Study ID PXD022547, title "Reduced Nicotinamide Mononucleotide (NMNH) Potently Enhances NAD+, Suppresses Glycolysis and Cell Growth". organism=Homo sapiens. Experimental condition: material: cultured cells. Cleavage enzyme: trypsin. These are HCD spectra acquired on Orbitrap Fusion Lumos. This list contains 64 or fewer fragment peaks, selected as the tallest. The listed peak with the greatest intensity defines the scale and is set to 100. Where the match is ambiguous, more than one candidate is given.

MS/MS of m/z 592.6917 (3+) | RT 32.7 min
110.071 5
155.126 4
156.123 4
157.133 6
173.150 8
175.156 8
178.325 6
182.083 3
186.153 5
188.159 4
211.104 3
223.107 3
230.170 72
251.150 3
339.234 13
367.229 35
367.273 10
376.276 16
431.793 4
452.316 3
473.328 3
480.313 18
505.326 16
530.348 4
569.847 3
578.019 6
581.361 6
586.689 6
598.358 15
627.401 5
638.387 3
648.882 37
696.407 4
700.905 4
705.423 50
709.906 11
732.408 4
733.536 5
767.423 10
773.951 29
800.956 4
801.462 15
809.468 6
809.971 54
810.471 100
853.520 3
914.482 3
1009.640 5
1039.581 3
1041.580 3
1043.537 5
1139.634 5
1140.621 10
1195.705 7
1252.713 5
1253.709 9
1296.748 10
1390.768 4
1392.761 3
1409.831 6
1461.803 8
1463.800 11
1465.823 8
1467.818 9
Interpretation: [TMT6plex]-HLTGEFEK[TMT6plex]K[TMT6plex] (99%)
Calculated monoisotopic mass: 1775.0550 Da
Error: -1.0 ppm
Explained intensity: 49%
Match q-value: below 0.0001
From protein: GTP-binding nuclear protein Ran (RAN, P62826)
Protein's organism: Homo sapiens
Ions assigned:
- 110.07: H immonium
- 230.17: intact tag
- 339.23: a1
- 367.23: b1
- 367.27: y2(2+)
- 376.28: y1
- 431.79: y3(2+)
- 452.32: a2
- 480.31: b2
- 505.33: y4(2+)
- 569.85: y5(2+)
- 581.36: b3
- 586.69: parent-H2O(3+)
- 598.36: y6(2+)
- 638.39: b4
- 648.88: y7(2+)
- 700.91: b8(2+)
- 705.42: y8(2+)
- 733.54: y2
- 767.42: b5
- 914.48: b6
- 1009.64: y4
- 1043.54: b7
- 1195.71: y6
- 1296.75: y7
- 1409.83: y8